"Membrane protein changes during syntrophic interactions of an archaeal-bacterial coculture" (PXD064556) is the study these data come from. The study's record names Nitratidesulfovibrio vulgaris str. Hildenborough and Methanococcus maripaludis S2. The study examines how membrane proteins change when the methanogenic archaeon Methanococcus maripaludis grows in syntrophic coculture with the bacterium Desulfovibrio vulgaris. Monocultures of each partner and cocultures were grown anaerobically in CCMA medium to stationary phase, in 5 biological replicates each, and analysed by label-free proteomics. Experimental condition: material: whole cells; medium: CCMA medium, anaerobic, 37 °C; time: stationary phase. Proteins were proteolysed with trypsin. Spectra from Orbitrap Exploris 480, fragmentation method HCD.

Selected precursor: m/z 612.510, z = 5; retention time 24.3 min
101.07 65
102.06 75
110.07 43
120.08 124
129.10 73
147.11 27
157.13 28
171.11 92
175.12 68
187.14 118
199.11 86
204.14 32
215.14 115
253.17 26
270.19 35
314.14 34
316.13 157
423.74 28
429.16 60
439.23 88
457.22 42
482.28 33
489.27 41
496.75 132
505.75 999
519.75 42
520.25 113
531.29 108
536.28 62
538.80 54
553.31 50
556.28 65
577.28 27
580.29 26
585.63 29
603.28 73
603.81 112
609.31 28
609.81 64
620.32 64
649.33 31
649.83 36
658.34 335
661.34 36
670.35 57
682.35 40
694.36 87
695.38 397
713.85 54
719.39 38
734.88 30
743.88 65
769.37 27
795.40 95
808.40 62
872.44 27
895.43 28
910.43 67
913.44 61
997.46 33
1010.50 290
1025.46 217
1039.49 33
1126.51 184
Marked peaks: Q immonium = 101.07, E immonium = 102.06, H immonium = 110.07, F immonium = 120.08, y(1) = 175.12, b(2)-NH3 = 253.17, b(2) = 270.19, y(11)^3+ = 439.23, b(4) = 482.28, y(9)^2+ = 536.28, b(5) = 553.31, y(10)^2+ = 609.81, y(5) = 620.32, y(11)-H2O^2+ = 649.33, y(11)-NH3^2+ = 649.83, y(11)^2+ = 658.34, b(12)-H2O^2+ = 661.34, b(12)^2+ = 670.35, b(6) = 682.35, y(12)-NH3^2+ = 713.85, y(6) = 719.39, b(13)-H2O^2+ = 734.88, b(13)^2+ = 743.88, b(14)^2+ = 808.40, b(15)^2+ = 872.44, b(9) = 997.46
Candidate: IRPDAEGEEKLTFEQPFTNHVEGMKR
How sure: secure, 99%
Calculated mass: 3057.4978 Da | Bonds covered: 14 of 25 | Protein match: Acetate kinase (ackA, Q726S6) | Protein positions: 45-70 | Observed mass: 3057.514 Da